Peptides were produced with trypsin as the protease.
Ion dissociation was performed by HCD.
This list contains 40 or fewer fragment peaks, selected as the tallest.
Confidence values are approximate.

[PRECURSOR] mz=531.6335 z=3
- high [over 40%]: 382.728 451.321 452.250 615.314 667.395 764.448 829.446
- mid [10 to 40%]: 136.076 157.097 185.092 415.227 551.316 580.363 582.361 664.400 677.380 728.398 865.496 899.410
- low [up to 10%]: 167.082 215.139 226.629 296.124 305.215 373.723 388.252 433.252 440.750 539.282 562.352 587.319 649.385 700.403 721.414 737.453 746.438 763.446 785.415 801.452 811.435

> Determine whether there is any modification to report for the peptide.
Yes. Reportable: a TMTpro tag on the N-terminus, oxidation on M1 and a TMTpro tag on K8.

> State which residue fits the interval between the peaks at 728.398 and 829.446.
The two peaks differ by 101.048; this matches threonine (T), residue mass 101.048.

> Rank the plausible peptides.
(+304.21)-M(+15.99)YLTPSEK(+304.21) [99%]

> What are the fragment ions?
451.321 y(1) | 580.363 y(2) | 667.395 y(3) | 764.448 y(4) | 382.728 y(4)(2+) | 865.496 y(5) | 433.252 y(5)(2+) | 452.250 b(1) | 615.314 b(2) | 728.398 b(3) | 829.446 b(4) | 562.352 y(2)-H2O | 649.385 y(3)-H2O | 746.438 y(4)-H2O | 373.723 y(4)-H2O(2+) | 551.316 b(2)-CH4SO | 664.400 b(3)-CH4SO | 811.435 b(4)-H2O | 587.319 a(2) | 700.403 a(3) | 801.452 a(4) | 157.097 internal PS-CO | 167.082 internal PS-H2O | 185.092 internal PS | 215.139 internal LT | 136.076 Imm-Y | 305.215 whole tag

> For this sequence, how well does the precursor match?
That is an error of +0.6 ppm, since the calculated m/z is 531.6332.

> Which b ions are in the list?
b1, b2, b3 and b4.

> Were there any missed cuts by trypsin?
No missed sites.

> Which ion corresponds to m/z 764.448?
mz=764.448; ion=y(4); description=the last 4 residues (PSEK), charge 1+